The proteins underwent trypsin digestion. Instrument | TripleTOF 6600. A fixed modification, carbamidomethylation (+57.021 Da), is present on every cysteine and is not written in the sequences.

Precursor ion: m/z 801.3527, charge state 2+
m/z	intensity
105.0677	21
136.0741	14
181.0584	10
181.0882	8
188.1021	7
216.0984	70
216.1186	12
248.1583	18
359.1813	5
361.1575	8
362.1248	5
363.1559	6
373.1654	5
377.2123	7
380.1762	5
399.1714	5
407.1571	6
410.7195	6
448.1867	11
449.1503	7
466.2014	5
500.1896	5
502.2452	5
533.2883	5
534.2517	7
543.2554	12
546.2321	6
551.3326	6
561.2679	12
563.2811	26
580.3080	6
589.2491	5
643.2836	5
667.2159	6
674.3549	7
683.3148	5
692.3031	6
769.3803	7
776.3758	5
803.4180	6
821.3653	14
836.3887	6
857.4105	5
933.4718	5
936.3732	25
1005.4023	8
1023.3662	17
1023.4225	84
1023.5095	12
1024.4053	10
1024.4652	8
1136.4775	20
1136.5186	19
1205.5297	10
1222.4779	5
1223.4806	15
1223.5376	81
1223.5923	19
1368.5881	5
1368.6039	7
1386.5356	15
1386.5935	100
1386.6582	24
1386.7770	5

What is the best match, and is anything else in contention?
{"SQYSLSDEEWETK": "99%"}

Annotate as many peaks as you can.
mz,ion
1386.5935,y11
1023.4225,y8
1223.5376,y10
216.0984,b2
563.2811,y4
1136.5186,y9
248.1583,y2
136.0741,immonium Y
821.3653,y6
561.2679,b5-H2O
448.1867,b4-H2O
1205.5297,y10-H2O
361.1575,b3-H2O
1005.4023,y8-H2O
188.1021,a2
1368.5881,y11-H2O
466.2014,b4

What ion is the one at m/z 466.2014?
The m/z 466.2014 peak is b4, meaning the first 4 residues (SQYS), charge 1+.